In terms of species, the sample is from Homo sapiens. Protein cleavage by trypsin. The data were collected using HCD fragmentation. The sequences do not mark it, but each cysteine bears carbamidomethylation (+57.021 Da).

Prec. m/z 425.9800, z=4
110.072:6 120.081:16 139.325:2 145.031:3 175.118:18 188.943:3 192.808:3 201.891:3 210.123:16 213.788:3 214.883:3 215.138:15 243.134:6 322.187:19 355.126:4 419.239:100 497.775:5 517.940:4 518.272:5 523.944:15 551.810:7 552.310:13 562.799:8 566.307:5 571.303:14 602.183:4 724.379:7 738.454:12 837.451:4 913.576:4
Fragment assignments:
110.072	immonium H
120.081	immonium F
175.118	y1
210.123	y3^2
215.138	a2
243.134	b2
322.187	y2
419.239	y3
551.810	y9^2
566.307	y4
724.379	y6
Best hit: LEENLHKLGTFPFR
Estimated confidence: 0.90
Modifications: none
Formula: C79H121N21O21
Precursor error: -8.0 ppm
Share of listed intensity explained: 66%
Bonds covered: 7 of 13
Source protein: 4-hydroxy-2-oxoglutarate aldolase, mitochondrial (HOGA1, Q86XE5)
Location: 57-70
Precursor neutral mass: 1699.891 Da
Order not fixed by the main ion series: L1-E2, E3-L5, H6-L8, G9-T10